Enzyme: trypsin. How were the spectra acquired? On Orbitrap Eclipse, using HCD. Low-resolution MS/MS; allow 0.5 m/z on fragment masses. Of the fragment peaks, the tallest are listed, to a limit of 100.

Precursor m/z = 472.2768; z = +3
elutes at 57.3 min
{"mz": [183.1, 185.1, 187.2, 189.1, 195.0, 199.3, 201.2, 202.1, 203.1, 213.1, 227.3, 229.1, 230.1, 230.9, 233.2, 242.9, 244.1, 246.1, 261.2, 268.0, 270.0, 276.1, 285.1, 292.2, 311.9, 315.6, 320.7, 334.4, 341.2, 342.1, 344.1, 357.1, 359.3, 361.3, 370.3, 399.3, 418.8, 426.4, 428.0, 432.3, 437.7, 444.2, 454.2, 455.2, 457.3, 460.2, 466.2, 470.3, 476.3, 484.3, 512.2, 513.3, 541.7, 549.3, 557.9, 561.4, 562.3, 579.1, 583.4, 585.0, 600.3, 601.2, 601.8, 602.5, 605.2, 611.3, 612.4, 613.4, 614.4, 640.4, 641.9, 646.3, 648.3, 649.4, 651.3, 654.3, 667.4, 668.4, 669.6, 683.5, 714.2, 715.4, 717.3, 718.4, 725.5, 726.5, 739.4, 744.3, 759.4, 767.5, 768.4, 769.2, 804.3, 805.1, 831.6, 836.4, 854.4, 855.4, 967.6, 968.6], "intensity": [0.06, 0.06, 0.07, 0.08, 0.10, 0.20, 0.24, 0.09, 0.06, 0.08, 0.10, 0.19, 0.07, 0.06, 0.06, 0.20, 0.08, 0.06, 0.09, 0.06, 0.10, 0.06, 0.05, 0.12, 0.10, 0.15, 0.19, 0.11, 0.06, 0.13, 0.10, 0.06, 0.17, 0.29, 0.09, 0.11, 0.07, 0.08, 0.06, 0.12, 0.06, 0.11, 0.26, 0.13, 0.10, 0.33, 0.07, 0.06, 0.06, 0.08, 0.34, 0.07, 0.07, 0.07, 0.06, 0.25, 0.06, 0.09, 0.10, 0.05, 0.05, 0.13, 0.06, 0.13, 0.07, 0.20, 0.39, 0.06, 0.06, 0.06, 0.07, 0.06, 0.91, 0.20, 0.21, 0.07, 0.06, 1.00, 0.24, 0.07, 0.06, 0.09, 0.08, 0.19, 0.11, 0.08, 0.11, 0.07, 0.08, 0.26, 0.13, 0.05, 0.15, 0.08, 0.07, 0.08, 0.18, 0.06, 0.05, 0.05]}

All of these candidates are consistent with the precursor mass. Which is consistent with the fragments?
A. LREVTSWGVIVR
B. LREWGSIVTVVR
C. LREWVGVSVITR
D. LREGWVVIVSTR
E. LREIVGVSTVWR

Choose E, LREIVGVSTVWR. b and y ions matched to peaks: 5 for A, 7 for B, 6 for C, 6 for D and 16 for E.

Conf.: confident, 99%
Fragment ions:
- 668.4: b6+
- 648.3: y5+
- 512.2: b4+
- 460.2: y3+
- 361.3: y2+
- 767.5: b7+
- 561.4: y4+
- 669.6: b6+ M+1
- 649.4: y5+ M+1
- 611.3: b5+
- 854.4: b8+
- 804.3: y7+
- 768.4: b7+ M+1
- 399.3: b3+
- 270.0: b2+
- 805.1: y7+ M+1
- 513.3: b4+ M+1
- 562.3: y4+ M+1
- 855.4: b8+ M+1